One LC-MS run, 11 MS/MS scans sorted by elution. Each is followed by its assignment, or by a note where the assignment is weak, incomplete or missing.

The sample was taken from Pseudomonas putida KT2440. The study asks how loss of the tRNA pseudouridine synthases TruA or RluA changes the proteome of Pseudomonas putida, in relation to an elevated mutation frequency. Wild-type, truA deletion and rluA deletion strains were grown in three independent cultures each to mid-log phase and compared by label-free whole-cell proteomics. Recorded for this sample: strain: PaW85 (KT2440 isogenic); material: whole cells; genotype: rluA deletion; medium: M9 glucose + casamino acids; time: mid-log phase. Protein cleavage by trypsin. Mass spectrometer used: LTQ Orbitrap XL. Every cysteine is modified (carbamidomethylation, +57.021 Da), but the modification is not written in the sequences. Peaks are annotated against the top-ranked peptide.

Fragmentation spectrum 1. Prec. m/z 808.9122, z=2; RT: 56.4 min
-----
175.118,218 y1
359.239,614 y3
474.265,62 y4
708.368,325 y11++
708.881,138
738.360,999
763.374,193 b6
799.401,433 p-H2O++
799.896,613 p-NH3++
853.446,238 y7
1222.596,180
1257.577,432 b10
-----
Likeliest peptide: AEYKRDHIEDLAR as its M+1 isotope
Estimated confidence: probable
Theoretical neutral mass: 1614.8114 Da
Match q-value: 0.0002
Precursor neutral mass: 1615.810 Da (M+1 peak)
Residues the ladder does not order: A1-E2, Y3-D6, H7-E9, L11-A12

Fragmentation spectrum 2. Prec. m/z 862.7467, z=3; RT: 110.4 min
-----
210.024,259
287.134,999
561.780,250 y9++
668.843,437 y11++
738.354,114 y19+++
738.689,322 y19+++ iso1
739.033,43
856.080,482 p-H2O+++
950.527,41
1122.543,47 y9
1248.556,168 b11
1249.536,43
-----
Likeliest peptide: ELEGGERQAYDTLPYSESEVRR as its M+2 isotope
Estimated confidence: uncertain
Precursor neutral mass: 2585.218 Da (M+2 peak)

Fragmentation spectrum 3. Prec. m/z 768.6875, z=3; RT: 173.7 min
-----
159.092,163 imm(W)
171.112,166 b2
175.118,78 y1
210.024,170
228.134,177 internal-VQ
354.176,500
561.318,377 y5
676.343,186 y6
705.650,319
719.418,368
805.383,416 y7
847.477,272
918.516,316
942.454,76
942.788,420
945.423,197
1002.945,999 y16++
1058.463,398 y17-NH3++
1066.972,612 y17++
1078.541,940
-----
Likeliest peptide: AVQNSWRPDEWEEDAALMR as its M+1 isotope
Estimated confidence: probable
Theoretical neutral mass: 2302.0437 Da
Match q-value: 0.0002
Precursor neutral mass: 2303.041 Da (M+1 peak)
Residues the ladder does not order: A1-V2, N4-E12, A15-M18

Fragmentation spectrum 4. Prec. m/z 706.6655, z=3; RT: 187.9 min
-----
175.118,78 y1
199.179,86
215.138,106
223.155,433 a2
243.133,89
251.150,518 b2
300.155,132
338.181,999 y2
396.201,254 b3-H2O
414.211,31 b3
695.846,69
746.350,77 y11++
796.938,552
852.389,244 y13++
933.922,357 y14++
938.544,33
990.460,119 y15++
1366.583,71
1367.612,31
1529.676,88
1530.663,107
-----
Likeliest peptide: HLYPDVTDRFSWFDYR as its M+1 isotope
Estimated confidence: probable
Theoretical neutral mass: 2115.9803 Da
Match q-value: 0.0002
Precursor neutral mass: 2116.975 Da (M+1 peak)
Residues the ladder does not order: P4-D5, V6-D14

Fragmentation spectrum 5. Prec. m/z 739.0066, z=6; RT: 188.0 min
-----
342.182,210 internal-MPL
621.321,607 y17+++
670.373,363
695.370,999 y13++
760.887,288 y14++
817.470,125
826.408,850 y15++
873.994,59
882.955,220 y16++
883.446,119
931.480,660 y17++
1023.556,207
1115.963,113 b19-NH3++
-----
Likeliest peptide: QHHAFAEMEYTEDKAVMNDWMPLMMPGRPADQHIAATR as its M+3 isotope
Estimated confidence: uncertain
Other contenders: QHHAFAEMEYTEDKAVMN(deam)DWMPLMMPGRPADQHIAATR as its M+2 isotope - outside chance
Deamidation and a 13C precursor both add about 1 Da.
Precursor neutral mass: 4427.996 Da (M+3 peak)

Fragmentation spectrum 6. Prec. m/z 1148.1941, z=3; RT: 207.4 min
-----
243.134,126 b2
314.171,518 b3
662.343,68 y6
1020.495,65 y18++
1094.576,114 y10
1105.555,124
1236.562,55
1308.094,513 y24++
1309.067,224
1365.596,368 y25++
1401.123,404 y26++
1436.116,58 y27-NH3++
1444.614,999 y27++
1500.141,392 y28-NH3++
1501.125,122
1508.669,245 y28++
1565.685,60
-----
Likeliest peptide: ELALQSAN(deam)GSNSDDDRASMQQEFTALSGELTR
Estimated confidence: probable
Theoretical neutral mass: 3441.5590 Da
Precursor mass error: +0.4 ppm
Precursor neutral mass: 3441.560 Da
Residues the ladder does not order: E1-L2, G9-D14, D15-E22, F23-L26, S27-R32

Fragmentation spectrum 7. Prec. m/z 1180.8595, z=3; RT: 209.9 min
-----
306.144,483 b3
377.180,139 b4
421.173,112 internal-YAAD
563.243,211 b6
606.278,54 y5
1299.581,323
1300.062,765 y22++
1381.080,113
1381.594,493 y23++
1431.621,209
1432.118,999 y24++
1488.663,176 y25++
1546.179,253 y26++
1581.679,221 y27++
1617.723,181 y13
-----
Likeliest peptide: AAYAADITYGTNNEFGFDYLRDN(deam)MAFSQDEK as its M+2 isotope
Estimated confidence: favoured
Other contenders: AAYAADITYGTNN(deam)EFGFDYLRDNMAFSQDEK as its M+2 isotope - outside chance; AAYAADITYGTN(deam)NEFGFDYLRDNMAFSQDEK as its M+2 isotope - outside chance
Precursor neutral mass: 3539.557 Da (M+2 peak)

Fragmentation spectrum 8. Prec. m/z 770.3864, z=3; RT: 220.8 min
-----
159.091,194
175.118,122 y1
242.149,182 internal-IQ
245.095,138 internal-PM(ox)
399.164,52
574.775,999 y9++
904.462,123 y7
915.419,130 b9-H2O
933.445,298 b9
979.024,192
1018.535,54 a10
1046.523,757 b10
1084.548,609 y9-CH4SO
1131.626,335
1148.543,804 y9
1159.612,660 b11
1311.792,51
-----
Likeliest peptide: RFGLEGGESLIPM(ox)LDEMIQR as its M+2 isotope
Estimated confidence: favoured
Other contenders: RFGLEGGESLIPMLDEM(ox)IQR as its M+2 isotope - outside chance
These differ only in where the modification sits.
Precursor neutral mass: 2308.137 Da (M+2 peak)

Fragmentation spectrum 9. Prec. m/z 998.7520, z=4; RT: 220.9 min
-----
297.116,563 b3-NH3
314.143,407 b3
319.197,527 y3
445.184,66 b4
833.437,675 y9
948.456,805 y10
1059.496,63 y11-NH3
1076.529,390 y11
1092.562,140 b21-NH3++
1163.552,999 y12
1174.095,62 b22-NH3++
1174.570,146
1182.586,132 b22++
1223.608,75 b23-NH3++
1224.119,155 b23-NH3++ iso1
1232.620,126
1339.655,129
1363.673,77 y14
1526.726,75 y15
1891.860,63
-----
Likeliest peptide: QGQMPAQAEIQGNDKVHLLAAYVYSLSQDGSAEAVTAK as its M+3 isotope
Estimated confidence: probable
Theoretical neutral mass: 3987.9636 Da
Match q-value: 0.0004
Precursor neutral mass: 3990.979 Da (M+3 peak)
Residues the ladder does not order: Q1-Q3, P5-Y22, S25-L26, G30-V35, T36-K38

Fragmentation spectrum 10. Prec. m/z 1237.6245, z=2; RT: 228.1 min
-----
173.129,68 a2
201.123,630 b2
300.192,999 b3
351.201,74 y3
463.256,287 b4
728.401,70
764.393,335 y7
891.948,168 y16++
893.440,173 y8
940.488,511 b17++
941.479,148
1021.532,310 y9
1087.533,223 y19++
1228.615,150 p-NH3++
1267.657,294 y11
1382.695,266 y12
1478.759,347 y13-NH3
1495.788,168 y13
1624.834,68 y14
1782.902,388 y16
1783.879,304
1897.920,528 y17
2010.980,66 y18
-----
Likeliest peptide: SLVYLDGTELDFVKEGLNEGFK as its M+1 isotope
Estimated confidence: secure
Theoretical neutral mass: 2472.2424 Da
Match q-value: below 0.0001
Precursor neutral mass: 2473.234 Da (M+1 peak)
Residues the ladder does not order: S1-L2, G7-T8, F12-V13, G16-L17, N18-E19, G20-K22

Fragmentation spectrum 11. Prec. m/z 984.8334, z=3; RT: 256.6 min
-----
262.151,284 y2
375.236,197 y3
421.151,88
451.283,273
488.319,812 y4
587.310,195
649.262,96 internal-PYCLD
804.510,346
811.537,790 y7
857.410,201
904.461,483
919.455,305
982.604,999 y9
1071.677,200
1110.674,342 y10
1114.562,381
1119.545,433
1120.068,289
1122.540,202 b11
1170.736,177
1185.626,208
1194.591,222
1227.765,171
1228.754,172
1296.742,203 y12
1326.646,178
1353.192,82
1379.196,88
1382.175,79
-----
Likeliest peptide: SMPGYPFGSVVPYCLDAQGNPLILISR as its M+1 isotope
Estimated confidence: probable
Theoretical neutral mass: 2950.4721 Da
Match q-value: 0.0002
Precursor neutral mass: 2951.478 Da (M+1 peak)
Residues the ladder does not order: S1-V11, P12-L15, D16-A17, G19-N20, P21-I23, S26-R27